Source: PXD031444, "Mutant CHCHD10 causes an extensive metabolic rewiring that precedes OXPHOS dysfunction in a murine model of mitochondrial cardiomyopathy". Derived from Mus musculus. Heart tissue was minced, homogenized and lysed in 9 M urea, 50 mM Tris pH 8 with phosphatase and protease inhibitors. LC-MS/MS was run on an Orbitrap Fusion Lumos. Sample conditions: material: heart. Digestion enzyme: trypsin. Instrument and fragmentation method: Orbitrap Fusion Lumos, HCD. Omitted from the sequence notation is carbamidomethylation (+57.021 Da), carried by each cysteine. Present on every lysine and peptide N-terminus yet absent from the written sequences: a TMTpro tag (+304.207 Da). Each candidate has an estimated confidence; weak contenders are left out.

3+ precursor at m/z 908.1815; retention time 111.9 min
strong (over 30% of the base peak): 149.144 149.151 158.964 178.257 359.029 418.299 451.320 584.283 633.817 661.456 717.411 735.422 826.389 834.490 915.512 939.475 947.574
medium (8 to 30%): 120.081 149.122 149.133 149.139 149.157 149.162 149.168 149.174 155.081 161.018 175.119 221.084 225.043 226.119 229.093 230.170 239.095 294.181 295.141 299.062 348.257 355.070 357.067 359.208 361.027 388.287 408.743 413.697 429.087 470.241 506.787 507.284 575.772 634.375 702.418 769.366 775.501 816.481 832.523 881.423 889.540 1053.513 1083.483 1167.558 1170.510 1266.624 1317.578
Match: SDFN(+0.98)GLNNVLVIELGGNPLK (95%)
Mods: deamidation on N4; Precursor mass error: +1.0 ppm; Bond coverage: 11 of 19; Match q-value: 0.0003; Protein: Decorin (Dcn, P28654); Precursor neutral mass: 2721.523 Da; Order taken from the database: S1-N4, L10-L14, P18-L19
Identified fragments: 120.08 (imm F), 451.32 (y1), 661.46 (y3), 769.37 (b4), 775.50 (y4), 826.39 (b5), 832.52 (y5), 889.54 (y6), 939.48 (b6), 1053.51 (b7), 1167.56 (b8), 1266.62 (b9)